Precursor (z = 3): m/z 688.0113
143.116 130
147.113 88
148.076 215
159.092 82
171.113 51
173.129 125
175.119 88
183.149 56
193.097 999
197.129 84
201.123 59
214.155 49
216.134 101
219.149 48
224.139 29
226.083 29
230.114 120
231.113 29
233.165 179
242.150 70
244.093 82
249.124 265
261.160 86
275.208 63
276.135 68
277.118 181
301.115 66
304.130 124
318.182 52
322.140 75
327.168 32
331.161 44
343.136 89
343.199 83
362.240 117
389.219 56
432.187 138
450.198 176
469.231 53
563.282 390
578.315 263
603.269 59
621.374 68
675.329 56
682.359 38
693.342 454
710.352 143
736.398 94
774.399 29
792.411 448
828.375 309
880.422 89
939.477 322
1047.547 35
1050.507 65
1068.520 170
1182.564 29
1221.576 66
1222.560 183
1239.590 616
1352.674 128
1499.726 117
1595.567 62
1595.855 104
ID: [Carbamidomethyl]-YTQLFIGNEFVDSESKK
ID confidence: 0.75
Labelled peaks:
m/z 147.11: y1+
m/z 171.11: internal-IG
m/z 193.10: a1+
m/z 214.16: internal-QL-CO
m/z 216.13: internal-SK
m/z 226.08: internal-NE-H2O
m/z 230.11: internal-TQ
m/z 233.17: internal-LF-CO
m/z 242.15: internal-QL
m/z 244.09: internal-NE
m/z 249.12: internal-EF-CO
m/z 261.16: internal-LF
m/z 275.21: y2+
m/z 277.12: internal-EF
m/z 301.12: internal-GNE
m/z 304.13: b2-H2O+
m/z 318.18: internal-FIG
m/z 322.14: b2+
m/z 343.20: internal-TQL
m/z 362.24: y3+
m/z 389.22: internal-QLF
m/z 432.19: b3-H2O+
m/z 450.20: b3+
m/z 563.28: b4+
m/z 578.32: y5+
m/z 675.33: y6-H2O+
m/z 682.36: a5+
m/z 693.34: y6+
m/z 710.35: b5+
m/z 774.40: y7-H2O+
m/z 792.41: y7+
m/z 939.48: y8+
m/z 1050.51: y9-H2O+
m/z 1068.52: y9+
m/z 1182.56: y10+
m/z 1221.58: y11-H2O+
m/z 1222.56: y11-NH3+
m/z 1239.59: y11+
m/z 1352.67: y12+
m/z 1499.73: y13+

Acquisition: Organism(s): Schistosoma mansoni. The sample: material: esophageal fragment; time: adult, 45 days after mouse infection. Proteins were subjected to digestion with trypsin.